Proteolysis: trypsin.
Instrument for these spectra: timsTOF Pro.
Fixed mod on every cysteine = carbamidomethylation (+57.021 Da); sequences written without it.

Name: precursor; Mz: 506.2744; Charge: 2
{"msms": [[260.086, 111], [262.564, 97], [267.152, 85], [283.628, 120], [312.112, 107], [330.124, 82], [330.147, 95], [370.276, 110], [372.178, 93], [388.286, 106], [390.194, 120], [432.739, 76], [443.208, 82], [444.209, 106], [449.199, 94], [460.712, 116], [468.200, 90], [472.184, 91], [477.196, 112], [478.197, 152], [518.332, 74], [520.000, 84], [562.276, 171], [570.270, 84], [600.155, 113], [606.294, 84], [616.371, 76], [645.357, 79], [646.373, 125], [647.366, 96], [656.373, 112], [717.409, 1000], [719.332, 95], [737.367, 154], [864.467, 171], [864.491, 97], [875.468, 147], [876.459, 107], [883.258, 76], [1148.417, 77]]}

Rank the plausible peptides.
FFAEEIKK 0.98

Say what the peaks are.
717.409: y6
646.373: y5
477.196: int. FAEE
388.286: y3
864.491: y7
719.332: b6-H2O
267.152: a2
443.208: int. AEEI
432.739: y7++

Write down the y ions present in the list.
y3, y5, y6 and y7.

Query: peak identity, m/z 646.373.
m/z 646.373 = y5; the last 5 residues (EEIKK), charge 1+.

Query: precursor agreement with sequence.
Theoretical m/z 506.2791; mass error -9.3 ppm.

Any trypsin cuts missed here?
1 left uncut: after K7.